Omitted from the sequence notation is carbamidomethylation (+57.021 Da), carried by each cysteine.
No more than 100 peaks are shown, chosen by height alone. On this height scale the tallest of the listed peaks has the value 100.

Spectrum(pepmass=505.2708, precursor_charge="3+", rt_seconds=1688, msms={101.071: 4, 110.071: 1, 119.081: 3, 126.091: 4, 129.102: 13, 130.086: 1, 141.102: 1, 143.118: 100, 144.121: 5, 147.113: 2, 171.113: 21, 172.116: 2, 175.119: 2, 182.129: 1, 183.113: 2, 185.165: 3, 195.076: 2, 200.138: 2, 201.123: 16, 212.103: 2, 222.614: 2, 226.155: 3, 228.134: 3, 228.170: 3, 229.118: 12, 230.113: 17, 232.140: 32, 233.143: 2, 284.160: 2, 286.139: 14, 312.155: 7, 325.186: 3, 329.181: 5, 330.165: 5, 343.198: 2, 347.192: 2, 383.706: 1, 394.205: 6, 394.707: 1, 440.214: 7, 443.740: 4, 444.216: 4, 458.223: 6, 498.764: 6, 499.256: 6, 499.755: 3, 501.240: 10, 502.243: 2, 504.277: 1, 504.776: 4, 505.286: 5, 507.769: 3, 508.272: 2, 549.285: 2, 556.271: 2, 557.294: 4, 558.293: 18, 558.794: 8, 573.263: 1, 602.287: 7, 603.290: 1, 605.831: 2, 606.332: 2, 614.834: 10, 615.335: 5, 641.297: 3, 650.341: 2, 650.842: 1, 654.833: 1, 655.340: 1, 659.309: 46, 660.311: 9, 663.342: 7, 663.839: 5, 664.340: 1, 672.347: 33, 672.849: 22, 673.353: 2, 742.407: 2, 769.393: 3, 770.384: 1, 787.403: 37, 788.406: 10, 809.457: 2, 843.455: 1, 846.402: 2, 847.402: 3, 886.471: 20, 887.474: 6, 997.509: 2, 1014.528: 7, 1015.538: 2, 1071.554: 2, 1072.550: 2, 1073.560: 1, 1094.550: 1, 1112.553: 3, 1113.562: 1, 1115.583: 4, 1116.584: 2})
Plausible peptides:
1. GIDLTQVKGTGPDGR (0.99)
Modified residues: none; Theoretical neutral mass: 1512.7896 Da; Precursor mass error: +0.6 ppm; Intensity explained: 86%; Bond coverage: 12 of 14; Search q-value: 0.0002; Protein: Dihydrolipoyllysine-residue acetyltransferase component of pyruvate dehydrogenase complex, mitochondrial (DLAT, P10515); Observed mass: 1512.791 Da
Annotated peaks: imm. Q = 101.071, a2 = 143.118, a2 isotope = 144.121, b2 = 171.113, b2 isotope = 172.116, y1 = 175.119, internal QV-28 = 200.138, internal ID-28 = 201.123, internal TQ-18 = 212.103, y4^2 = 222.614, internal QV = 228.134, internal VK = 228.170, internal ID = 229.118, internal TQ = 230.113, y2 = 232.140, y2 isotope = 233.143, b3 = 286.139, internal DLT-18 = 312.155, internal LTQ-18 = 325.186, internal TQV = 329.181, internal DLT = 330.165, internal LTQ = 343.198, y8^2 = 394.205, y8^2 isotope = 394.707, y9^2 = 443.740, y4 = 444.216, internal DLTQ = 458.223, y10-17^2 = 499.256, y10-17^2 isotope = 499.755, y5 = 501.240, y5 isotope = 502.243, y10^2 = 507.769, y10^2 isotope = 508.272, y11-18^2 = 549.285, y11^2 = 558.293, y11^2 isotope = 558.794, y6 = 602.287, y6 isotope = 603.290, y12-18^2 = 605.831, y12-18^2 isotope = 606.332, y12^2 = 614.834, y12^2 isotope = 615.335, y7-18 = 641.297, y7 = 659.309, y7 isotope = 660.311, y13-18^2 = 663.342, y13-18^2 isotope = 663.839, y13-18^2 2nd isotope = 664.340, y13^2 = 672.347, y13^2 isotope = 672.849, y13^2 2nd isotope = 673.353, y8-18 = 769.393, y8-17 = 770.384, y8 = 787.403, y8 isotope = 788.406, y9 = 886.471, y9 isotope = 887.474, y10-17 = 997.509, y10 = 1014.528, y10 isotope = 1015.538, y11 = 1115.583, y11 isotope = 1116.584

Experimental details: Material from Homo sapiens was analysed. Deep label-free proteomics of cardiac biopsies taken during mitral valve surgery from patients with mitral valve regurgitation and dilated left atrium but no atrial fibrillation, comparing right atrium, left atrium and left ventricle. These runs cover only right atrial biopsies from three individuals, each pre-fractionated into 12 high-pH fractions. Experimental condition: material: right atrium biopsy; clinical group: mitral valve regurgitation; fraction: 11. The protease used was trypsin. Data were collected with HCD fragmentation on Q Exactive.